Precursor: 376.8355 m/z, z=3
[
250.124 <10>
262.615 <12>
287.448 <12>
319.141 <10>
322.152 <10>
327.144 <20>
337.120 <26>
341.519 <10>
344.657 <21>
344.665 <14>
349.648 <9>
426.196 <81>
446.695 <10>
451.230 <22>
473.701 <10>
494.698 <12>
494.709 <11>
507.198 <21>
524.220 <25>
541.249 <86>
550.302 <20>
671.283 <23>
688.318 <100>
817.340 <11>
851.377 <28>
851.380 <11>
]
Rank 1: NYYFNHDR
Assignment confidence: highly likely, 90%
Mods: none
Monoisotopic mass: 1127.4785 Da
Precursor error: +5.5 ppm
Explained intensity: 56%
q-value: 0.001
Measured neutral mass: 1127.485 Da
Residues whose order the peaks leave open: N1-Y2, N5-R8
Ions assigned: 688.32 is y5+, 541.25 is y4+, 426.20 is y6++, 524.22 is y4-NH3+, 671.28 is y5-NH3+, 344.67 is y5++, 262.62 is y4-NH3++, 851.38 is y6+

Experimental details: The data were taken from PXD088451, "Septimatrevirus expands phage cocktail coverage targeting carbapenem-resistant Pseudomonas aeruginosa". The proteins underwent trypsin digestion. The measurements were made on timsTOF HT.